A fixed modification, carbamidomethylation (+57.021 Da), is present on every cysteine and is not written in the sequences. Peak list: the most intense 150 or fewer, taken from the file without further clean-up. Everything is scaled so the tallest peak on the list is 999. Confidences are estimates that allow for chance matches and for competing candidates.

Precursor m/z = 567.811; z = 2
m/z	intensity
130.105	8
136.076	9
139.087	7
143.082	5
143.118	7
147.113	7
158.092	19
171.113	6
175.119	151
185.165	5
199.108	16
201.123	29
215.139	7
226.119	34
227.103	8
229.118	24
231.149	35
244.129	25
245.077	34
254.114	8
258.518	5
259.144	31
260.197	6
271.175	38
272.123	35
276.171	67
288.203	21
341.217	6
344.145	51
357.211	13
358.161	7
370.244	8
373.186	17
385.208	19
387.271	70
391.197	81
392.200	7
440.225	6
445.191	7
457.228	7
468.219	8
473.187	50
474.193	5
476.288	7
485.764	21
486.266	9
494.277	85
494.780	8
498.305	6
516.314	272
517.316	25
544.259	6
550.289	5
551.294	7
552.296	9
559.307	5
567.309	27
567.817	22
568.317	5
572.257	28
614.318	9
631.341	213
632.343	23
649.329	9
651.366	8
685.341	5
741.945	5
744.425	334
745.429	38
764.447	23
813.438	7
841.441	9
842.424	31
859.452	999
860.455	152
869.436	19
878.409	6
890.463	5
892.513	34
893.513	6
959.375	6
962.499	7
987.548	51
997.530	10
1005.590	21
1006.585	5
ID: FKDIDEVIR, secure, 99%
Mods: none
Calculated monoisotopic mass: 1133.6081 Da
Share of listed intensity explained: 85%
Backbone bonds with an ion: 8 of 8
Taxon: Cajanus cajan
Assigned peaks:
m/z 175.12: y1
m/z 288.20: y2
m/z 387.27: y3
m/z 516.31: y4
m/z 631.34: y5
m/z 744.43: y6
m/z 859.45: y7
m/z 987.55: y8
m/z 494.28: y8++
m/z 276.17: b2
m/z 391.20: b3
m/z 158.09: y1-NH3
m/z 271.18: y2-NH3
m/z 370.24: y3-NH3
m/z 498.31: y4-H2O
m/z 614.32: y5-NH3
m/z 841.44: y7-H2O
m/z 842.42: y7-NH3
m/z 485.76: y8-NH3++
m/z 259.14: b2-NH3
m/z 373.19: b3-H2O
m/z 244.13: b4-NH3++
m/z 201.12: int. DI-CO
m/z 229.12: int. DI
m/z 245.08: int. DE
m/z 344.15: int. DID
m/z 357.21: int. KDI
m/z 358.16: int. IDE
m/z 457.23: int. IDEV
m/z 473.19: int. DIDE
m/z 392.20: b3 isotope
m/z 474.19: int. DIDE isotope
m/z 486.27: y8-NH3++ isotope
m/z 494.78: y8++ isotope
m/z 517.32: y4 isotope
m/z 632.34: y5 isotope
m/z 745.43: y6 isotope
m/z 860.46: y7 isotope

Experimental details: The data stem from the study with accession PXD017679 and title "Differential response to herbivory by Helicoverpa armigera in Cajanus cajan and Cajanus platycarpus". Sample organism: Cajanus cajan. The sample: material: leaf. The protein sample was treated with trypsin for digestion. The instrument used was Q Exactive HF.